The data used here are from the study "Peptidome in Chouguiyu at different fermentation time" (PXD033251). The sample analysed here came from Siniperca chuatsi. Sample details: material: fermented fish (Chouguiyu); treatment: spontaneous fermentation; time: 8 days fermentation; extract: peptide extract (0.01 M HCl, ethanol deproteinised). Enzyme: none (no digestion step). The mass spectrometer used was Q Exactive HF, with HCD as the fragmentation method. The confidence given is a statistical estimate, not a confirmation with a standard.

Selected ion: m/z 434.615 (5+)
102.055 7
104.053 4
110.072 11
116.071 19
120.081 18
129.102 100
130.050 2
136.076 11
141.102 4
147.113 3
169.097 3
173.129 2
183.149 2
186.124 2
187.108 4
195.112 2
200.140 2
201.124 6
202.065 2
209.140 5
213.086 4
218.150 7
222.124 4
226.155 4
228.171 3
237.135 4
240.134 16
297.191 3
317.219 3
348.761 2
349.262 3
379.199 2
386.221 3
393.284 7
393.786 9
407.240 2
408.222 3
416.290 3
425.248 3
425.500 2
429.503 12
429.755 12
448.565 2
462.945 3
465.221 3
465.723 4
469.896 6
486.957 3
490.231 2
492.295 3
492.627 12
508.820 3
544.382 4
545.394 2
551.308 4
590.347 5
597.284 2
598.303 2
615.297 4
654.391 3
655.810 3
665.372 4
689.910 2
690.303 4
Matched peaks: 129.102 [y1-H2O], 120.081 [imm. F], 110.072 [imm. H], 218.150 [y2], 102.055 [imm. E], 469.896 [y12 3+], 201.124 [y2-NH3], 615.297 [b5], 104.053 [imm. M], 228.171 [b2], 655.810 [y11 2+], 147.113 [y1], 200.140 [y2-H2O], 598.303 [y10 2+], 597.284 [b5-H2O]
What it could be:
1. KVEEEFPDLSKHNNHM(ox)AK (prob. 90%)
PTMs: oxidation on M16
Elemental formula: C93H145N27O31S
Theoretical neutral mass: 2168.0321 Da
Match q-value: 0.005
Observed mass: 2168.039 Da